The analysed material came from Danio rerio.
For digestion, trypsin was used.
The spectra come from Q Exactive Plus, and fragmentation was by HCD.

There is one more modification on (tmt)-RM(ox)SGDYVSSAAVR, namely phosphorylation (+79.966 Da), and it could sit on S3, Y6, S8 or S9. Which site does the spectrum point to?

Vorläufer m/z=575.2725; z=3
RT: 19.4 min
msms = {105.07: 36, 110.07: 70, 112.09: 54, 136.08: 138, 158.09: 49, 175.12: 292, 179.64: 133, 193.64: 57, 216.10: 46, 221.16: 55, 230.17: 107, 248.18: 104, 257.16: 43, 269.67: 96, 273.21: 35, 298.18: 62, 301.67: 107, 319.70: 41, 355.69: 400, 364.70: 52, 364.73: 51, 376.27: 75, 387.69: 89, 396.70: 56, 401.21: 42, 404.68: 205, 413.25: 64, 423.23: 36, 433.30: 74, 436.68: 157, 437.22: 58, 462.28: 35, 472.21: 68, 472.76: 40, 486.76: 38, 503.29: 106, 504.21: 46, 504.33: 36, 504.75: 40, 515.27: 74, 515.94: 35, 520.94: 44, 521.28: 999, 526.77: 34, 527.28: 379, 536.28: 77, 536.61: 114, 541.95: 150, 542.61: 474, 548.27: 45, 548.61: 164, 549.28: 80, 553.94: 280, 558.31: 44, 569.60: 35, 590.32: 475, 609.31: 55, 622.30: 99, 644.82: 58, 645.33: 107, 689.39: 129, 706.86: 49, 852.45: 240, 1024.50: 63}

The site of modification is S3; the peptide is (tmt)-RM(ox)S(ph)GDYVSSAAVR. ion(s): b5(2+) at 436.68, y8 at 852.45 and y10 at 1024.50 | fits: S3 | does not fit: Y6. b5(2+) at 436.68, y6 at 590.32 and y8 at 852.45 can be explained by S3 but not by S8. S3, not S9, is consistent with b5(2+) at 436.68, y6 at 590.32 and y8 at 852.45.

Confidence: high, 99%
Matched peaks:
| m/z | ion |
|---|---|
| 175.12 | y1 |
| 503.29 | y5 |
| 590.32 | y6 |
| 689.39 | y7 |
| 852.45 | y8 |
| 1024.50 | y10 |
| 193.64 | b1(2+) |
| 436.68 | b5(2+) |
| 158.09 | y1-17 |
| 257.16 | y2-17 |
| 301.67 | b3-98(2+) |
| 387.69 | b5-98(2+) |
| 542.61 | precursor-98(3+) |
| 553.94 | precursor-64(3+) |
| 569.60 | precursor-17(3+) |
| 112.09 | immonium R-17 |
| 136.08 | immonium Y |
| 230.17 | intact tag |